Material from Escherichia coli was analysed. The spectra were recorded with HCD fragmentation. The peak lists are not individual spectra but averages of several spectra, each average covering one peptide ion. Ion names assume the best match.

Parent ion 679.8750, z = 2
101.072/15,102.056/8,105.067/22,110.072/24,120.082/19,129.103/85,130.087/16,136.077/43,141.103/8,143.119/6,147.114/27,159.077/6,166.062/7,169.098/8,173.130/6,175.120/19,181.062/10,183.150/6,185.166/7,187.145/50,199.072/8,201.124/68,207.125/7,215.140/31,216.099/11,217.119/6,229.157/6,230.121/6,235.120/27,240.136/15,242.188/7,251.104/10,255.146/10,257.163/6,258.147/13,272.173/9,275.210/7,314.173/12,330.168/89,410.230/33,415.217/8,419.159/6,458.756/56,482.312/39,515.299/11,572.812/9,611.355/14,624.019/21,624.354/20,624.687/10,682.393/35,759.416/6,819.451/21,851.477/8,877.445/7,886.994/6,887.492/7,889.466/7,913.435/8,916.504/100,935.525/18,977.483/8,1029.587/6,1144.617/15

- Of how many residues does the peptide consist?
  Peptide length = 12 residues.

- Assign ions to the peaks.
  {"175.120": "y(1) +R", "272.173": "y(2) +P", "482.312": "y(4) +PL", "611.355": "y(5) +E", "682.393": "y(6) +A", "819.451": "y(7) +H", "410.230": "y(7)++", "916.504": "y(8) +P", "458.756": "y(8)++", "1029.587": "y(9) +L", "515.299": "y(9)++", "1144.617": "y(10) +D", "572.812": "y(10)++", "215.140": "b(2) +TL", "330.168": "b(3) +D", "877.445": "b(8)", "255.146": "y(2)-NH3", "187.145": "a(2)", "207.125": "internal PH-CO", "235.120": "internal PH", "102.056": "immonium E", "110.072": "immonium H"}

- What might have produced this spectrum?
  TLDLPHAEPLPR
Reliability: 99%
Close rivals: none close

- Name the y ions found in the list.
  y1, y2, y4, y5, y6, y7, y8, y9 and y10.

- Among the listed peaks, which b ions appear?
  b2, b3 and b8.

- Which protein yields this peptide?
  Carbamoyl dehydratase HypE (hypE, P24193), residues 323 to 334.

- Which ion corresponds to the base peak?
  m/z 916.504 is due to y(8), that is, the last 8 residues (PHAEPLPR), charge 1+.